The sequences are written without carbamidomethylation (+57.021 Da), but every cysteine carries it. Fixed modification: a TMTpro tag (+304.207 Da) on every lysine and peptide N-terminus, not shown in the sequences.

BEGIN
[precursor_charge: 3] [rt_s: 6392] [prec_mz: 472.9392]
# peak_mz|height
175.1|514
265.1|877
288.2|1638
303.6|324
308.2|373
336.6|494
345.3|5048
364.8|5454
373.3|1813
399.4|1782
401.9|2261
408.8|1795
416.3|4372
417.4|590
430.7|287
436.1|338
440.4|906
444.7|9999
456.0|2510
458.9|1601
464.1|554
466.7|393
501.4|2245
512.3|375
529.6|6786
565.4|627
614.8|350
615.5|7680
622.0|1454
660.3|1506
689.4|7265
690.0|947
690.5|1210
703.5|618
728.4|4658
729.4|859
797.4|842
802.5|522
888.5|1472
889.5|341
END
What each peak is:
y1 175.1
y2 288.2
y3 416.3
y4 529.6
y4(2+) 265.1
y5 689.4
y5(2+) 345.3
y6 802.5
y6(2+) 401.9
b2 615.5
b2(2+) 308.2
b3 728.4
b3(2+) 364.8
b4 888.5
b4(2+) 444.7
b5(2+) 501.4
b6(2+) 565.4
b7(2+) 622.0
y4-NH3 512.3
a1 440.4
y3 13C 417.4
b3 13C 729.4
b4 13C 889.5
Ranked matches:
1) YFLCLQLR [99%]
Calculated monoisotopic mass: 1415.7920 Da
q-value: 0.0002
Protein: Band 4.1-like protein 2 (Epb41l2, O70318)
Position in protein: 304-311
Organism: Mus musculus

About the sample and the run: The sample is from Mus musculus. Conditions of this sample: material: retina; mixed conditions: nine mouse strains at 4, 12 and 18 months, both sexes, plus pooled carrier channel. The protease used was trypsin. Data were collected with CID fragmentation on Orbitrap Eclipse. Fragment masses are of low resolution, good to about 0.5 m/z.